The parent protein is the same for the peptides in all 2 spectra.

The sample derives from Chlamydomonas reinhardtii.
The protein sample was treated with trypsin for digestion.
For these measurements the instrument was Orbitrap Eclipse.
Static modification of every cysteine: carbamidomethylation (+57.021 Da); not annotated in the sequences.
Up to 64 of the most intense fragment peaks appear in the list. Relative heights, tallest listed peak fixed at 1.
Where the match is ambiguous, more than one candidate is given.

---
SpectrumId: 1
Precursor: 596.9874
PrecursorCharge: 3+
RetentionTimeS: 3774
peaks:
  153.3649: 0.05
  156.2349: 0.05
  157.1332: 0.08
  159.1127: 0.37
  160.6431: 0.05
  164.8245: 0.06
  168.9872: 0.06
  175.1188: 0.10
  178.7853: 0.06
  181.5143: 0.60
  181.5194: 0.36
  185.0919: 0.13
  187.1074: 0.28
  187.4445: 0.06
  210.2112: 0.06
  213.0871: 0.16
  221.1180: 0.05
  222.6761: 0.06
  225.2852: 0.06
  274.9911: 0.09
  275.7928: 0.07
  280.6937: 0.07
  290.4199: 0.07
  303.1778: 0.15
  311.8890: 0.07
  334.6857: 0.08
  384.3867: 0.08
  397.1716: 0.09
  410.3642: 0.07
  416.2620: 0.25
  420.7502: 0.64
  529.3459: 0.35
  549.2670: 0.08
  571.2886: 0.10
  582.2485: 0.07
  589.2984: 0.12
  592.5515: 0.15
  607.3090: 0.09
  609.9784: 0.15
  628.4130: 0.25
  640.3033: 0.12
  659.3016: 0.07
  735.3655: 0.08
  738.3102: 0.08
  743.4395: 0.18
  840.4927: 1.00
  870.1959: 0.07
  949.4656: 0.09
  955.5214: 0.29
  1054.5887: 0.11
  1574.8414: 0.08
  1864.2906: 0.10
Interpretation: SVFTTAQVDPDVLIQR (99%)
Peak assignments:
- a2, 159.1127
- y1, 175.1188
- internal DP-CO, 185.0919
- b2, 187.1074
- internal DP, 213.0871
- y2, 303.1778
- y3, 416.2620
- y7²⁺, 420.7502
- y4, 529.3459
- b6-H2O, 589.2984
- b6, 607.3090
- y5, 628.4130
- b7, 735.3655
- y6, 743.4395
- y7, 840.4927
- b9, 949.4656
- y8, 955.5214
- y9, 1054.5887

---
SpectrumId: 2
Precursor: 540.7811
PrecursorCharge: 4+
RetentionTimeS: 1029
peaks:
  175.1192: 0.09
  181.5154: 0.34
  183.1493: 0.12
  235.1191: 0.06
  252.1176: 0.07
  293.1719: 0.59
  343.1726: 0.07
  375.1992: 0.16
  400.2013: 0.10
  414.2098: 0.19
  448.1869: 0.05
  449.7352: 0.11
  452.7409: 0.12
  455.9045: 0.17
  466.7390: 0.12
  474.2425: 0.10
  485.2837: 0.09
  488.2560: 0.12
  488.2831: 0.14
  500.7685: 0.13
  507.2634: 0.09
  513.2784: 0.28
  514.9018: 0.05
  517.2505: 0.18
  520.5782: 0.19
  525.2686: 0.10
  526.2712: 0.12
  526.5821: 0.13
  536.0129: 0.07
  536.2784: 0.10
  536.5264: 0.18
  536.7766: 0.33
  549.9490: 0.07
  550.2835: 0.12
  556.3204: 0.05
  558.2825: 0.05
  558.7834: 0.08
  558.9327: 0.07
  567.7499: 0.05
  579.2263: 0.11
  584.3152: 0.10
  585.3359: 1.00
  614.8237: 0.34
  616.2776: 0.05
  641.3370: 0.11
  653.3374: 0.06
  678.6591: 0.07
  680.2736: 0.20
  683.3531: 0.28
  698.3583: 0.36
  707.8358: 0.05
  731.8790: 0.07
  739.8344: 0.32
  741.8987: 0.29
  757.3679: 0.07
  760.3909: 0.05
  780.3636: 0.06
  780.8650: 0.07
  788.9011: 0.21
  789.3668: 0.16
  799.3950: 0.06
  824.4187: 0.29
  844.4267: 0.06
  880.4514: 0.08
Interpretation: RGEAVAGGPHLDREAGLNGQR (99%)
Peak assignments:
- y1, 175.1192
- b3, 343.1726
- b4, 414.2098
- y12³⁺, 455.9045
- b10²⁺, 466.7390
- y4, 474.2425
- a5, 485.2837
- y13³⁺, 488.2560
- y9²⁺, 500.7685
- y14³⁺, 507.2634
- b5, 513.2784
- b16³⁺, 525.2686
- y15³⁺, 526.2712
- p-H2O⁴⁺, 536.2784
- p-NH3⁴⁺, 536.5264
- p-NH3⁴⁺+i, 536.7766
- y16³⁺, 549.9490
- y16³⁺+i, 550.2835
- a6, 556.3204
- y10²⁺, 558.2825
- b6, 584.3152
- y11²⁺, 614.8237
- b7, 641.3370
- y12²⁺, 683.3531
- b8, 698.3583
- y13²⁺, 731.8790
- y14²⁺, 760.3909
- y15²⁺, 788.9011
- y16²⁺, 824.4187
- y8, 844.4267

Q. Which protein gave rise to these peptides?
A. Uncharacterized protein (CHLRE_12g488750v5, A0A2K3D283).